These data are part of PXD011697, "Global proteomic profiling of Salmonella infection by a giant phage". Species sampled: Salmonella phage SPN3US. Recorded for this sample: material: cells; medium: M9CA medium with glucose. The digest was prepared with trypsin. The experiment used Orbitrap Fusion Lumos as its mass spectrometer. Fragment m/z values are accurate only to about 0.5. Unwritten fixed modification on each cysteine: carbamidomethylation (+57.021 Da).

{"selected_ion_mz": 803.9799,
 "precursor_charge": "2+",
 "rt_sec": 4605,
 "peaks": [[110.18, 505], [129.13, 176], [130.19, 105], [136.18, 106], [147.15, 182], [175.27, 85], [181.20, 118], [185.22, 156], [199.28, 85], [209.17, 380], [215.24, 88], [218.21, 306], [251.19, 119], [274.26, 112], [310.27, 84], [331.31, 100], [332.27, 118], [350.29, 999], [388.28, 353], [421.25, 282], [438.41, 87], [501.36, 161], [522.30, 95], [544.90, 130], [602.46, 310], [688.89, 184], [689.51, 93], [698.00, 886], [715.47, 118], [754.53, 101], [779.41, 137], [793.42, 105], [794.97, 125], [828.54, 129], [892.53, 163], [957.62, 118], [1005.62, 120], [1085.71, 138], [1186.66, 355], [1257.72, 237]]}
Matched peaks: y1+ +K (147.15); y2+ +A (218.21); y3+ +L (331.31); y4+ +G (388.28); y5+ +L (501.36); y6+ +T (602.46); y7+ +I (715.47); y8+ +L (828.54); y9+ +E (957.62); y10+ +Q (1085.71); y11+ +T (1186.66); y12+ +A (1257.72); y13++ +H (698.00); y14++ +L (754.53); b3+ +VLH (350.29); b4+ +A (421.25); b5+ +T (522.30); b7+ +QE (779.41); b8+ +L (892.53); b9+ +I (1005.62); y1-H2O+ (129.13); y13-H2O++ (688.89); b3-H2O+ (332.27); a2+ (185.22); p-H2O++ (794.97); imm H (110.18)
First choice: VLHATQELITLGLAK
P(correct): 0.99
Molecular formula: C73H127N19O21
Calculated monoisotopic mass: 1605.9454 Da
Error: -0.1 ppm
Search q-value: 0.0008
Precursor neutral mass: 1605.945 Da
Residues whose order the peaks leave open: none